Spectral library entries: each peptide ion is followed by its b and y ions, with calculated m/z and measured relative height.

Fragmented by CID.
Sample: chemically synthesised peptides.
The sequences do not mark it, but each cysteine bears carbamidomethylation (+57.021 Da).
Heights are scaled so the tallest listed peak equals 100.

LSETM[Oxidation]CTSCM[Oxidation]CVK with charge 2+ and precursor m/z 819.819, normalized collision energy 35
246.181 2 y2
330.166 4 b3
406.212 20 y3
431.214 7 b4
531.198 4 y8^2
553.247 26 y4
578.249 15 b5
604.715 11 y9^2
655.239 54 y10^2
713.278 47 y5
719.761 33 y11^2
738.280 10 b6
763.277 25 y12^2
800.310 99 y6
839.327 7 b7
901.358 64 y7
926.359 6 b8
1061.388 100 y8
1086.390 5 b9
1208.424 37 y9
1233.425 7 b10
1309.471 25 y10
1393.456 4 b11
1438.514 4 y11
1492.525 26 b12

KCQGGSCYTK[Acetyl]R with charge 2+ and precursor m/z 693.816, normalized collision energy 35
289.133 20 b2
309.637 3 b6^2
345.224 9 y2
385.187 1 y5^2
417.191 3 b3
428.703 2 y6^2
446.272 17 y3
457.213 4 y7^2
474.213 3 b4
531.234 2 b5
549.753 2 y9^2
606.760 3 b10^2
609.336 17 y4
618.266 8 b6
629.769 64 y10^2
769.366 19 y5
778.297 4 b7
856.398 15 y6
913.420 30 y7
941.360 5 b8
970.441 100 y8
1042.408 4 b9
1098.500 60 y9
1212.514 9 b10
1258.530 48 y10

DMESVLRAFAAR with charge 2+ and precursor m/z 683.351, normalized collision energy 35
247.075 1 b2
317.193 1 y3
376.117 1 b3
464.262 3 y4
495.796 28 y9^2
535.299 8 y5
560.776 2 b10^2
625.837 100 y11^2
675.302 8 b6
831.403 3 b7
902.440 2 b8
1049.508 3 b9
1120.546 2 b10
1191.583 7 b11

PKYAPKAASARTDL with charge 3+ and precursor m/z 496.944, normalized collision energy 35
226.155 13 b2
343.205 14 b6^2
378.724 9 b7^2
389.218 3 b3
402.714 1 y8^2
414.242 8 b8^2
457.758 2 b9^2
460.255 10 b4
466.762 4 y9^2
504.278 1 y4
515.288 23 y10^2
550.807 10 y11^2
557.308 2 b5
575.315 5 y5
621.851 2 b12^2
632.338 100 y12^2
662.347 13 y6
679.365 14 b13^2
685.403 5 b6
696.386 18 y13^2
733.384 12 y7
804.421 13 y8

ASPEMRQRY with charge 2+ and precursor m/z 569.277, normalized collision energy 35
338.182 4 y2
377.195 100 y5^2
400.690 35 b7^2
466.241 17 y3
478.740 96 b8^2
490.243 52 y7^2
516.212 9 b5
533.759 9 y8^2
672.313 9 b6
800.372 9 b7

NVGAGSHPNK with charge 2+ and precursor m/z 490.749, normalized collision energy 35
214.119 23 b2
261.156 2 y2
271.140 10 b3
342.177 5 b4
358.208 19 y3
384.193 20 y8^2
399.199 1 b5
433.728 16 y9^2
582.299 3 y5
623.290 13 b7
639.321 24 y6
710.358 8 y7
767.379 100 y8
834.385 2 b9

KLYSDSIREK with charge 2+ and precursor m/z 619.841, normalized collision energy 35
242.186 5 b2
276.155 2 y2
405.250 6 b3
417.719 3 y7^2
432.257 5 y3
482.267 3 b8^2
492.282 3 b4
499.251 17 y8^2
545.341 4 y4
546.788 23 b9^2
555.793 100 y9^2
607.309 19 b5
632.373 28 y5
694.341 1 b6
747.400 12 y6
807.425 2 b7
834.432 32 y7
963.526 4 b8
997.495 54 y8
1092.568 5 b9
1110.579 28 y9

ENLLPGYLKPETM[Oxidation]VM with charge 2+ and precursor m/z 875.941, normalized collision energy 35
357.177 17 b3
470.261 15 b4
567.314 2 b5
641.315 20 y11^2
697.857 4 y12^2
723.305 14 y6
751.882 4 b13^2
787.398 11 b7
801.416 22 b14^2
851.400 11 y7
900.483 6 b8
964.484 9 y8
1028.578 5 b9
1127.547 2 y9
1184.569 4 y10
1254.673 2 b11
1281.622 100 y11
1355.721 1 b12
1394.706 3 y12

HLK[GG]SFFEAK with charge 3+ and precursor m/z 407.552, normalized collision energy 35
147.113 8 y1
218.150 23 y2
247.148 17 b3^2
251.150 11 b2
290.664 9 b4^2
321.168 15 y5^2
347.193 25 y3
364.198 54 b5^2
364.684 18 y6^2
437.732 11 b6^2
485.753 8 y7^2
493.288 15 b3
494.261 100 y4
502.253 20 b7^2
537.772 14 b8^2
542.295 6 y8^2
580.320 7 b4
641.329 13 y5
727.389 4 b5
728.361 8 y6